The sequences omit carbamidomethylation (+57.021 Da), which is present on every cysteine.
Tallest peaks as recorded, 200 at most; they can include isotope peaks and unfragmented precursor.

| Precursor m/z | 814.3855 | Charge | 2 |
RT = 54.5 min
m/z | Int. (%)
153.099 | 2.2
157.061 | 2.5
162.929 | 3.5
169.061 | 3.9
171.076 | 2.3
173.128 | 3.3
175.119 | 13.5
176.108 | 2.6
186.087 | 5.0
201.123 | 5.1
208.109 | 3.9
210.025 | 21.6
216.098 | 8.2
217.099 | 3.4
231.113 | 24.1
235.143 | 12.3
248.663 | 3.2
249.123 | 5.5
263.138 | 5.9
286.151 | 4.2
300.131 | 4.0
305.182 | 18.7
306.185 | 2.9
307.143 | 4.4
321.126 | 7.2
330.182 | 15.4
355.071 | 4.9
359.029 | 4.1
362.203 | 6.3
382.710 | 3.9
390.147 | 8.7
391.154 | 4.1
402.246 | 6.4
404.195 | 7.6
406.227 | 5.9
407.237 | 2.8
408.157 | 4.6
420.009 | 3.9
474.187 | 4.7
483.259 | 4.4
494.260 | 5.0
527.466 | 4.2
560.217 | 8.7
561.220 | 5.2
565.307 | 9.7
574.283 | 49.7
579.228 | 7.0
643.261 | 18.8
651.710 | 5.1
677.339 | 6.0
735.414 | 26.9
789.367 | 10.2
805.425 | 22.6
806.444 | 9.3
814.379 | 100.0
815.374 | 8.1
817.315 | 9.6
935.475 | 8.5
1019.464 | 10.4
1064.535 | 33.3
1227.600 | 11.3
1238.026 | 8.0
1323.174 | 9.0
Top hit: GQNTYEEAAVYVQR
P(correct): 99%
Modifications: none
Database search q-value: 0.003
Precursor neutral mass: 1626.756 Da
Stretches of unproven order: G1-Q2, A9-V10, V12-Q13
Identified fragments: 169.06 b2-17, 175.12 y1, 186.09 b2, 286.15 y2-17, 300.13 b3, 402.25 y3, 565.31 y4, 735.41 y6, 806.44 y7, 1064.54 y9, 1227.60 y10

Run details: The study asks how the proteome of the anoxia-tolerant crucian carp responds to anoxia and reoxygenation. Brain, heart and liver from fish kept in normoxia, five days of anoxia, or five days of anoxia plus one day of reoxygenation (six fish per group) were analysed by label-free proteomics. Peptides were generated by digestion with trypsin. Acquisition instrument: Q Exactive.